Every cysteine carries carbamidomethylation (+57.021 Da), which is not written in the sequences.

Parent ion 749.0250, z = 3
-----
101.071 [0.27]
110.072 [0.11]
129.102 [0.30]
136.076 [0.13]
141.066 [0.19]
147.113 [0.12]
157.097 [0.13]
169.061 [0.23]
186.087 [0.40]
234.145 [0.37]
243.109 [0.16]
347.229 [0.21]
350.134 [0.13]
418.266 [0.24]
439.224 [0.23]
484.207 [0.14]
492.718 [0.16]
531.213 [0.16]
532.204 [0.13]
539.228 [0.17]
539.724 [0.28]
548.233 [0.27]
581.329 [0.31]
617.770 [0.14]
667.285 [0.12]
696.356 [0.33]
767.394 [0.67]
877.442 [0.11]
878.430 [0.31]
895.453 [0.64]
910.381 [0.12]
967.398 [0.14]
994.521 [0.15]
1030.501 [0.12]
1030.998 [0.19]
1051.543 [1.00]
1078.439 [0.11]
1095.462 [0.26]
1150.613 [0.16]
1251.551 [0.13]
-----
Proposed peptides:
* ANGESAHWNQVGVQADYALSK [near certain, 99%]
Modified residues: none
Molecular formula: C97H145N29O33
Calculated mass: 2244.0560 Da
Error: -1.2 ppm
Matched intensity: 92%
Species: Burkholderia thailandensis
Peak assignments:
-----
101.071 [0.27] = immonium Q
110.072 [0.11] = immonium H
129.102 [0.30] = y1-H2O
136.076 [0.13] = immonium Y
141.066 [0.19] = unknown
147.113 [0.12] = y1
157.097 [0.13] = int. VG
169.061 [0.23] = b2-NH3
186.087 [0.40] = b2
234.145 [0.37] = y2
243.109 [0.16] = b3
347.229 [0.21] = y3
350.134 [0.13] = int. ADY
418.266 [0.24] = y4
439.224 [0.23] = y8-H2O++
484.207 [0.14] = b9++
492.718 [0.16] = unknown
531.213 [0.16] = unknown
532.204 [0.13] = unknown
539.228 [0.17] = b10-H2O++
539.724 [0.28] = b10-NH3++
548.233 [0.27] = b10++
581.329 [0.31] = y5
617.770 [0.14] = b12-NH3++
667.285 [0.12] = b7
696.356 [0.33] = y6
767.394 [0.67] = y7
877.442 [0.11] = y8-H2O
878.430 [0.31] = y8-NH3
895.453 [0.64] = y8
910.381 [0.12] = unknown
967.398 [0.14] = b9
994.521 [0.15] = y9
1030.501 [0.12] = y19++
1030.998 [0.19] = y19++ 13C
1051.543 [1.00] = y10
1078.439 [0.11] = b10-NH3
1095.462 [0.26] = b10
1150.613 [0.16] = y11
1251.551 [0.13] = b12
-----

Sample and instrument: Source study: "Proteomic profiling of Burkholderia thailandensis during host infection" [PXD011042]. Species in the dataset: Homo sapiens and Burkholderia thailandensis. Proteolysis: trypsin. Acquired on Q Exactive.